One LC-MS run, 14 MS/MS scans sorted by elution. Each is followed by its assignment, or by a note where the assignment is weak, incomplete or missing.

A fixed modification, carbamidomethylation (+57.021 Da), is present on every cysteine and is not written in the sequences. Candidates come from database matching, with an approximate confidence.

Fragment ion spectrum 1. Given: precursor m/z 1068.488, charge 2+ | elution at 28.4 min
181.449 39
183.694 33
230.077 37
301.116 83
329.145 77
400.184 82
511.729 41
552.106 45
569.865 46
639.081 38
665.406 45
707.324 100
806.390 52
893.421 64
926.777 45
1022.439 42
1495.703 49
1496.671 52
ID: VDNALQSGNSQESVTEQDSK
Estimated probability: 90%
Other possibilities: none
Chemical formula: C84H138N26O39
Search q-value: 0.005
Assignments:
int(DNA): 301.116
b3: 329.145
b4: 400.184
y6: 707.324
y7: 806.390
y8: 893.421

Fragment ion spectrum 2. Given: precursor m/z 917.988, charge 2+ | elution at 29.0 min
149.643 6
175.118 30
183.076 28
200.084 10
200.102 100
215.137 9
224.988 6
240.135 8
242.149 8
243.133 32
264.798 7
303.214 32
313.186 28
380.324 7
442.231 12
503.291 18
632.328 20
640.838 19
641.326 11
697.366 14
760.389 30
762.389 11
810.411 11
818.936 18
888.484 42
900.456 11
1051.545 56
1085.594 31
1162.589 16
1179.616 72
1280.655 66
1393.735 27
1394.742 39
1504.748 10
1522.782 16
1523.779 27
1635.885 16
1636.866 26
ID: unknown

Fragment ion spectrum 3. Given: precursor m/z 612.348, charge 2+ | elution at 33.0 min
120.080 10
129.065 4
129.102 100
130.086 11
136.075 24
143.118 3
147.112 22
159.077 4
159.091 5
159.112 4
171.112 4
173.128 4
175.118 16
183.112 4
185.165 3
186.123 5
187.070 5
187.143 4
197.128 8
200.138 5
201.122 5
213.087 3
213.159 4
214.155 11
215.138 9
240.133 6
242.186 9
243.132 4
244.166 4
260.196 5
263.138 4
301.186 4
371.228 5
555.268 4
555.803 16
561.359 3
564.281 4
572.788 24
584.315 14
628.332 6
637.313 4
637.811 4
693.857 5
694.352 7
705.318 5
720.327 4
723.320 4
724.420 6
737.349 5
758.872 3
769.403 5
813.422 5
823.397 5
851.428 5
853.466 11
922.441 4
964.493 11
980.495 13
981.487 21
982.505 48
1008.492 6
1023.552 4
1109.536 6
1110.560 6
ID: LKEEYTSLIK
Estimated probability: 99%
Other possibilities: none
Chemical formula: C56H94N12O18
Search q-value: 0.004
Assignments:
y1-H2O: 129.102
y1-NH3: 130.086
Imm-Y: 136.075
y1: 147.112
b2: 242.186
y2: 260.196
b3: 371.228
y9^2: 555.803
y5: 561.359
y6: 724.420
y7: 853.466
b8: 964.493
y8: 982.505

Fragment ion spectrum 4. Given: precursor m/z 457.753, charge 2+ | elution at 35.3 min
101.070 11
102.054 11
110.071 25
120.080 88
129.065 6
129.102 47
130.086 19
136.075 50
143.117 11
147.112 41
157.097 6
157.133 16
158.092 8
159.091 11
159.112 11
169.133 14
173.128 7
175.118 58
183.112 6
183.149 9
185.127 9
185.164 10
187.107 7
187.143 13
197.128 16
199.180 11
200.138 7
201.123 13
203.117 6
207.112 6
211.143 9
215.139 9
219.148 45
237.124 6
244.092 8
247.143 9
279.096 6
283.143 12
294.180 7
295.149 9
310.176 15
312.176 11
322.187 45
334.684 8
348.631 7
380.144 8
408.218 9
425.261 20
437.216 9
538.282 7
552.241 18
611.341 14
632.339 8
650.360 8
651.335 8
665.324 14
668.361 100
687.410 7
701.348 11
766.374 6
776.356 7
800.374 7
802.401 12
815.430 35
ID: VFGWIHR
Estimated probability: 95%
Other possibilities: none
Chemical formula: C45H63N13O8
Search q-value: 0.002
Assignments:
Imm-H: 110.071
Imm-F: 120.080
y1-NH3: 158.092
Imm-W: 159.091
y1: 175.118
a2: 219.148
b2: 247.143
y2-NH3: 295.149
y2: 312.176
y5^2: 334.684
y6^2: 408.218
y3: 425.261
y4: 611.341
y5-NH3: 651.335
y5: 668.361
y6: 815.430

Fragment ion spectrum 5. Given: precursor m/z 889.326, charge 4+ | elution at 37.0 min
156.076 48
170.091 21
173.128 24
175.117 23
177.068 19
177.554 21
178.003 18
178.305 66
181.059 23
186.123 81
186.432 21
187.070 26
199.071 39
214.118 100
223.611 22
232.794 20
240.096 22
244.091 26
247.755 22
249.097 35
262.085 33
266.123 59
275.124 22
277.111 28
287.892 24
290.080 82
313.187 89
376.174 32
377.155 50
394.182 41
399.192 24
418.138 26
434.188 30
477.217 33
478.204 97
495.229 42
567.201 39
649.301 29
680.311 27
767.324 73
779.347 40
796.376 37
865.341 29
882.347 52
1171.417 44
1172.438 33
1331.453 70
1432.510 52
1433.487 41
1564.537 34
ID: none found

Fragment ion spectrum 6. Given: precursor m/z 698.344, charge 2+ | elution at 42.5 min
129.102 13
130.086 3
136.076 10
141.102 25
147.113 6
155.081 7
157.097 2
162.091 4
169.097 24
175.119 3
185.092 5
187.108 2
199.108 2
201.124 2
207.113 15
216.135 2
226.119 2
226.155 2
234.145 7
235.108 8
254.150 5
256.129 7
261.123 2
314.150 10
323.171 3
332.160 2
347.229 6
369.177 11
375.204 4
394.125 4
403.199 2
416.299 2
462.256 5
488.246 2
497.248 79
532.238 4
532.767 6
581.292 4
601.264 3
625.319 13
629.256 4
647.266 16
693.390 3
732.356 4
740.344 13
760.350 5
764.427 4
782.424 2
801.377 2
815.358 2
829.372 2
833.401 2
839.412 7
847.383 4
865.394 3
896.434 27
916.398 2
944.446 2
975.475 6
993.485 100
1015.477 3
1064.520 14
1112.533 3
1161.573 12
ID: unidentified

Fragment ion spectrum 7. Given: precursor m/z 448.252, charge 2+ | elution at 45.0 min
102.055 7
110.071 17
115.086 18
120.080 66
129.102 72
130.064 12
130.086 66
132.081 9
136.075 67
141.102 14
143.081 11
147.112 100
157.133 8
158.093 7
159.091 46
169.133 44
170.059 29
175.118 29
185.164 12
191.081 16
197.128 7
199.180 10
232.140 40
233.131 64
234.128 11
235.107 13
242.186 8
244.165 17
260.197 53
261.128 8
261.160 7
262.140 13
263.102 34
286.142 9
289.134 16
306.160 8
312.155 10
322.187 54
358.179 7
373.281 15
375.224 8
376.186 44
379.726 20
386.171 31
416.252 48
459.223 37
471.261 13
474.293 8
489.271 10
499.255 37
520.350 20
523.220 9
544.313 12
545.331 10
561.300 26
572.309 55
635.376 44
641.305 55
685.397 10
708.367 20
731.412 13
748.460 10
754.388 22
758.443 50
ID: M[Oxidation]IDFLLK
Estimated probability: 90%
Other possibilities: none
Chemical formula: C42H70N8O11S
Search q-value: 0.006
Assignments:
Imm-F: 120.080
y1-H2O: 129.102
y1-NH3: 130.086
y1: 147.112
b2-CH4SO: 197.128
a2: 233.131
y2-H2O: 242.186
y2: 260.197
b2: 261.128
b3-CH4SO: 312.155
y3: 373.281
int(IDF): 376.186
p-CH4SO^2: 416.252
b4-CH4SO: 459.223
int(IDFL): 489.271
y4: 520.350
b4: 523.220
b5-CH4SO: 572.309
y5: 635.376
y6: 748.460

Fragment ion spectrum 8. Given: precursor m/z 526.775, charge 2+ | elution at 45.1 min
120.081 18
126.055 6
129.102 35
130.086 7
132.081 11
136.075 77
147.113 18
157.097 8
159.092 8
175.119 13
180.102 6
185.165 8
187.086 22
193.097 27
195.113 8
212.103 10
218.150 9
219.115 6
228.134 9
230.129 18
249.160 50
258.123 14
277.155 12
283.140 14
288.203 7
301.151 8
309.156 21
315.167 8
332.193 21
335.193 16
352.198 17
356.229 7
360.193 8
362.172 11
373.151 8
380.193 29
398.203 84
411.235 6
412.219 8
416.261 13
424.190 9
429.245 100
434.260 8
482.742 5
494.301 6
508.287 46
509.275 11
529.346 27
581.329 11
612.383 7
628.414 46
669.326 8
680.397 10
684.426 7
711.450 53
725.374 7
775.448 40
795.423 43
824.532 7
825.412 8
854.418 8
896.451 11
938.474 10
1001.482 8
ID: GVAGVLDYMK
Estimated probability: 50%
Other possibilities: none
Assignments:
a2: 129.102
y1-NH3: 130.086
Imm-Y: 136.075
y1: 147.113
b2: 157.097
b3: 228.134
y3-NH3: 424.190
y5: 669.326
y7: 825.412
y8: 896.451

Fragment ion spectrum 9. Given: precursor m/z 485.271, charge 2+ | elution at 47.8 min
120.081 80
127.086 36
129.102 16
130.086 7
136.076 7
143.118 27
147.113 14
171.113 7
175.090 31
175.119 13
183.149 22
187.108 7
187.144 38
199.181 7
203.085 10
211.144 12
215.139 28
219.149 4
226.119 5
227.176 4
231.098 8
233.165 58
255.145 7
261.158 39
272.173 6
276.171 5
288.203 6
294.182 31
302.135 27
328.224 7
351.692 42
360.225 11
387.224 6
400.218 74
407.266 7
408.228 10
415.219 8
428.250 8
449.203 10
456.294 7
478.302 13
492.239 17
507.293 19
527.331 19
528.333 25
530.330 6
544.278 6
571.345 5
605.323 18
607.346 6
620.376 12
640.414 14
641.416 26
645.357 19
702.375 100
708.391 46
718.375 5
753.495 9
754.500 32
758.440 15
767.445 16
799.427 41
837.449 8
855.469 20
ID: GLPPLWMR
Estimated probability: 80%
Other possibilities: none
Assignments:
a2: 143.118
b2: 171.113
y1: 175.119
y5^2: 351.692
y6^2: 400.218
b5: 478.302
y3: 492.239
y4: 605.323
y5: 702.375
y6: 799.427

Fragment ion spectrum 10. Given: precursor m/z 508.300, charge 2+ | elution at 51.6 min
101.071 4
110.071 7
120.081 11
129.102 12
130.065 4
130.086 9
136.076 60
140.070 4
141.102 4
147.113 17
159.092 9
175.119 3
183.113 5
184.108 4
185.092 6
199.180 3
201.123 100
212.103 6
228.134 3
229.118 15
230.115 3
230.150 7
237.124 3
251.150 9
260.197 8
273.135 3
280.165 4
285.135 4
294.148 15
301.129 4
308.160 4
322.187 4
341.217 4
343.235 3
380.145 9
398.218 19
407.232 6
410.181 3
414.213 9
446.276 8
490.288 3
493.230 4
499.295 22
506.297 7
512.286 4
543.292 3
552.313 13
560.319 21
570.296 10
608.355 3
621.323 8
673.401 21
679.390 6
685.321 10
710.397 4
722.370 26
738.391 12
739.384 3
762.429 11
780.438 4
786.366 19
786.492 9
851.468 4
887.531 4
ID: QTLINWLK
Estimated probability: 99%
Other possibilities: none
Chemical formula: C48H78N12O12
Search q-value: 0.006
Assignments:
a1: 101.071
y1-H2O: 129.102
y1-NH3: 130.086
y1: 147.113
Imm-W: 159.092
b2-H2O: 212.103
b2: 230.115
y2: 260.197
int(LIN): 341.217
int(INW): 414.213
y3: 446.276
p-H2O^2: 499.295
y4-NH3: 543.292
b5-H2O: 552.313
y4: 560.319
y5: 673.401
b6-H2O: 738.391
y6: 786.492
b7-H2O: 851.468
y7: 887.531

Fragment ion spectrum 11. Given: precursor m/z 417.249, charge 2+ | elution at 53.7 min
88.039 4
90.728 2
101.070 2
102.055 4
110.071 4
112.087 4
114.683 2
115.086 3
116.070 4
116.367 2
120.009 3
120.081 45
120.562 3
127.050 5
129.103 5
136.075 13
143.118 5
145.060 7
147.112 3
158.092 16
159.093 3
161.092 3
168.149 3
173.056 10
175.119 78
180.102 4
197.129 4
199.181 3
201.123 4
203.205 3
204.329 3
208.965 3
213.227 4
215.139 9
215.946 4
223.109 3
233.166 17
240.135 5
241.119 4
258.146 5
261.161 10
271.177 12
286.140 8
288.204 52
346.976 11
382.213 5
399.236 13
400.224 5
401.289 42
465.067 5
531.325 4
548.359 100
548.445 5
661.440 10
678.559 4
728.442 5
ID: DGLFLLR
Estimated probability: 25%
Other possibilities: DGIFLIR, probability 25%; DGLFLIR, probability 25%
Assignments, taking the likeliest candidate:
a1: 88.039
Imm-R-NH3: 112.087
Imm-F: 120.081
a2: 145.060
y1-NH3: 158.092
b2: 173.056
y1: 175.119
int(LF-CO): 233.166
a3: 258.146
int(LF): 261.161
y2-NH3: 271.177
b3: 286.140
y2: 288.204
y3: 401.289
y4-NH3: 531.325
y4: 548.359
y5: 661.440

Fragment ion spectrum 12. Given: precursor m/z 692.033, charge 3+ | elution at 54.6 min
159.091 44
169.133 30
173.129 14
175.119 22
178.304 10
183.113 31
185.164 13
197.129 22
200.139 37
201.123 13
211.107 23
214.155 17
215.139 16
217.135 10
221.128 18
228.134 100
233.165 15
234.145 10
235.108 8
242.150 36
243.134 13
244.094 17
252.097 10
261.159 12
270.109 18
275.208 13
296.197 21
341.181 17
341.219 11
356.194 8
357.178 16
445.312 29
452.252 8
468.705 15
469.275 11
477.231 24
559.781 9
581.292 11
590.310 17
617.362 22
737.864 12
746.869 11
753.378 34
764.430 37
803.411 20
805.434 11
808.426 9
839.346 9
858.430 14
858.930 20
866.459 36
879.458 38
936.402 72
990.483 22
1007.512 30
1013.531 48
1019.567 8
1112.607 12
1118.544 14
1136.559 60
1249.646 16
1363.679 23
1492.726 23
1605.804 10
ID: VQIQLENLESSVRDRCK
Estimated probability: 90%
Other possibilities: none
Chemical formula: C85H148N28O30S
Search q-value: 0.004
Assignments:
a2: 200.139
b2-NH3: 211.107
b2: 228.134
b3: 341.219
int(LEN): 357.178
b4-NH3: 452.252
b4: 469.275
y9-H2O^2: 559.781
y12-H2O^2: 737.864
y12^2: 746.869
y13^2: 803.411
b7-NH3: 808.426
y14-H2O^2: 858.430
y14-NH3^2: 858.930
y8-NH3: 990.483
y8: 1007.512
y9-H2O: 1118.544
y9: 1136.559
y10: 1249.646
y11: 1363.679
y12: 1492.726
y13: 1605.804

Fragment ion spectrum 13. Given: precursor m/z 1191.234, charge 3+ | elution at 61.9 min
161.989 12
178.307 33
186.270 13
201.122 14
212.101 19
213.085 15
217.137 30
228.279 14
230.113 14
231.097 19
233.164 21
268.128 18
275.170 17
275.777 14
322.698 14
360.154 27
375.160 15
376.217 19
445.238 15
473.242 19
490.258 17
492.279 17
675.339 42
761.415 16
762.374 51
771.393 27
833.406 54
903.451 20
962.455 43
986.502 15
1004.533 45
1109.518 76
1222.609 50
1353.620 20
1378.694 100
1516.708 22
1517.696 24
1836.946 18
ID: unidentified

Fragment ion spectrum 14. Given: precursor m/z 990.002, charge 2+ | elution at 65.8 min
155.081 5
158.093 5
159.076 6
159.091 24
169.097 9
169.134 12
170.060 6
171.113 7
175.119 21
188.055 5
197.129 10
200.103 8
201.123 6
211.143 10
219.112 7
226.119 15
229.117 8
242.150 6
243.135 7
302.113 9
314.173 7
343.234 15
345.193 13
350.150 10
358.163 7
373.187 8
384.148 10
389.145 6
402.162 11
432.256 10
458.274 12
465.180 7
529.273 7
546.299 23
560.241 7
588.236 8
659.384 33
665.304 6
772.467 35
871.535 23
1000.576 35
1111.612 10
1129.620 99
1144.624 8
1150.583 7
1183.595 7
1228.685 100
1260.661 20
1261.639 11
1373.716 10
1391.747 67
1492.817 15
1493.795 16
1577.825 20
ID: unknown

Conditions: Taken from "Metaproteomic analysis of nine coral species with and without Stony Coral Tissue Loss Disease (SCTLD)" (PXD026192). The protease here was trypsin. Analysis was carried out on Orbitrap Fusion Lumos.